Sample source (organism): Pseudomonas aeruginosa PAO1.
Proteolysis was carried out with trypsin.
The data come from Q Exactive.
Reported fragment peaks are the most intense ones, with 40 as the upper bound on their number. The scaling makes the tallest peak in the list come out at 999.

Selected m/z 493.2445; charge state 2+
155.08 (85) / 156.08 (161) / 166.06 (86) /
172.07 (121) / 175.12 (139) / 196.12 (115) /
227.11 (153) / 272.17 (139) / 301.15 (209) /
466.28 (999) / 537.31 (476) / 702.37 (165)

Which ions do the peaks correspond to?
y1 +R = 175.12, y2 +P = 272.17, y4 +PP = 466.28, y5 +A = 537.31, b2 +NG = 172.07

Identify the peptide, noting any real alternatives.
NGGGYAPPPR (0.99)

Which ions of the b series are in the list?
b2.

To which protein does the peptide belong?
Outer membrane lipoprotein (PA3317, Q9HYS7), residues 230 to 239.